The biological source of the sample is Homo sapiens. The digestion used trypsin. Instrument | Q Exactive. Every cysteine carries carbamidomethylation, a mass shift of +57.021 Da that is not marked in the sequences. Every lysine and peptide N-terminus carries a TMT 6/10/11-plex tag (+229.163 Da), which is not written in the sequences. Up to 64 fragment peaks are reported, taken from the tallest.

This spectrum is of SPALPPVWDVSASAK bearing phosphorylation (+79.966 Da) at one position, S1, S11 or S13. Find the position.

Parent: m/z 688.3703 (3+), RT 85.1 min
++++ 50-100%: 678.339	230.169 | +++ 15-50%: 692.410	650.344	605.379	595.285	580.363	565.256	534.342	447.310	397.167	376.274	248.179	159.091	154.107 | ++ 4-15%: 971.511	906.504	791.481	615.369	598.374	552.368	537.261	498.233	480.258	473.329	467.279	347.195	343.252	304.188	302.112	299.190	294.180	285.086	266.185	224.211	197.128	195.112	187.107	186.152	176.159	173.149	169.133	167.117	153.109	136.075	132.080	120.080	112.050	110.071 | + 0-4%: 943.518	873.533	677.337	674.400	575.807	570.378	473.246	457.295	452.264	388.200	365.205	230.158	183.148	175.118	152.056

A modification at S1 accounts for b1+ at 397.167, b4+ at 678.339 and y5+ at 692.410, whereas one at S11 does not. Ion(s) b1+ at 397.167, y3+ at 534.342 and b4+ at 678.339: match for S1, no match for S13. The modification is on S1: S[+79.9663]PALPPVWDVSASAK.

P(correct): 99%
What each peak is:
- 159.09: immonium W
- 167.12: internal PP-CO
- 169.13: internal PV-CO
- 187.11: internal VS
- 195.11: internal PP
- 197.13: internal PV
- 230.17: intact tag
- 294.18: internal PPV
- 302.11: internal WD
- 376.27: y1+
- 397.17: b1+
- 447.31: y2+
- 467.28: b3-H3PO4+
- 480.26: internal PPVW
- 498.23: internal PVWD
- 534.34: y3+
- 537.26: a3+
- 565.26: b3+
- 580.36: b4-H3PO4+
- 595.29: internal PPVWD
- 605.38: y4+
- 650.34: a4+
- 674.40: y5-H2O+
- 678.34: b4+
- 692.41: y5+
- 791.48: y6+
- 873.53: b7-H3PO4+
- 906.50: y7+
- 943.52: a7+
- 971.51: b7+